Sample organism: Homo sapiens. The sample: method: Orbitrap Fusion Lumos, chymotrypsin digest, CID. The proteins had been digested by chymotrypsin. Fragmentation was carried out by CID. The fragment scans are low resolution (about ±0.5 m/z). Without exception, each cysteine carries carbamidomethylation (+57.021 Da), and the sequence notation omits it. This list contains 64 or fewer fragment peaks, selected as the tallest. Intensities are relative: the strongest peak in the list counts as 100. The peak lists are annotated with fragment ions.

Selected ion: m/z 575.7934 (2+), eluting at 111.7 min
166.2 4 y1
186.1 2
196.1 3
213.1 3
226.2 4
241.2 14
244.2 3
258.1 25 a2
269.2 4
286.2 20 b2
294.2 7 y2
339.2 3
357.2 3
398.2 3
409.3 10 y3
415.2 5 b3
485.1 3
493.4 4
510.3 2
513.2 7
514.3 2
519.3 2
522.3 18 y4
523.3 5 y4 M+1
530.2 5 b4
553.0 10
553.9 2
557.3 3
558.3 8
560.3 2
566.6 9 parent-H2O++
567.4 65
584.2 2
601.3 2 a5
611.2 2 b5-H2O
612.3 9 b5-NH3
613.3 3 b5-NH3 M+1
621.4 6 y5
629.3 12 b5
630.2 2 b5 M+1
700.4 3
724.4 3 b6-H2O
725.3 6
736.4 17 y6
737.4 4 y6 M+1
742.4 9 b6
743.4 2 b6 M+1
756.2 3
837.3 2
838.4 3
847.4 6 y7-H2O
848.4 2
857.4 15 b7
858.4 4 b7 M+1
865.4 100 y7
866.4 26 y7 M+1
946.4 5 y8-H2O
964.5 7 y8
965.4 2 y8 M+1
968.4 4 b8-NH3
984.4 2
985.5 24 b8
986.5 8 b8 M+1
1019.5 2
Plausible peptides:
* WVEDVLDKF, very high, 99%
Chemical formula: C55H79N11O16 | Share of listed intensity explained: 68% | Bonds covered: 8 of 8 | Source protein: Prenylcysteine oxidase 1 (PCYOX1, Q9UHG3) | Organism: Homo sapiens | Peptide ends: one end was not made by the enzyme | Residues whose order the peaks leave open: none